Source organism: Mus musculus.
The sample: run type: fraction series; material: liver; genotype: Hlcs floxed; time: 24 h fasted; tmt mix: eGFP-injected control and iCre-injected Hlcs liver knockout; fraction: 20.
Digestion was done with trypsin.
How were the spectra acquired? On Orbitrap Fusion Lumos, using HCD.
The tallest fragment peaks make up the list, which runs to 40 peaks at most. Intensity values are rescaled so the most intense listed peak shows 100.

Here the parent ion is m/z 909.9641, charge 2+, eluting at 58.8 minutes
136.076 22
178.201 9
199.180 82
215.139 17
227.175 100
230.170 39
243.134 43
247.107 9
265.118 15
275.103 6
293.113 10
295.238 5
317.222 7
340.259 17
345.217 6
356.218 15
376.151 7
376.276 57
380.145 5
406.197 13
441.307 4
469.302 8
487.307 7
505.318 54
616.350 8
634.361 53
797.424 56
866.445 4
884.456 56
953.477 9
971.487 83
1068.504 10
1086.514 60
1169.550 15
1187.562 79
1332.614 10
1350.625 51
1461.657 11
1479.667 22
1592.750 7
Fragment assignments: 376.276 is y1, 505.318 is y2, 634.361 is y3, 797.424 is y4, 884.456 is y5, 971.487 is y6, 1086.514 is y7, 1187.562 is y8, 1350.625 is y9, 1479.667 is y10, 1592.750 is y11, 227.175 is b2, 340.259 is b3, 469.302 is b4, 487.307 is y2-H2O, 616.350 is y3-H2O, 866.445 is y5-H2O, 953.477 is y6-H2O, 1068.504 is y7-H2O, 1169.550 is y8-H2O, 1332.614 is y9-H2O, 1461.657 is y10-H2O, 199.180 is a2, 441.307 is a4, 215.139 is internal-LE-CO, 243.134 is internal-LE, 247.107 is internal-YT-H2O, 265.118 is internal-YT, 275.103 is internal-EY-H2O, 293.113 is internal-EY, 356.218 is internal-LLE, 380.145 is internal-YTD, 406.197 is internal-LEY, 136.076 is imm. Y, 230.170 is whole tag
Interpretation: LLLEYTDSSYEEK[+229.1629]
Estimated probability: 0.99
Runners-up: none close
Modifications: a TMT 6/10/11-plex tag on K13
Molecular formula: C79[13C]4H128N15[15N]O29
Precursor mass error: -0.1 ppm
Share of listed intensity explained: 97%
Bonds covered: 11 of 12
Observed mass: 1817.914 Da
Order taken from the database: none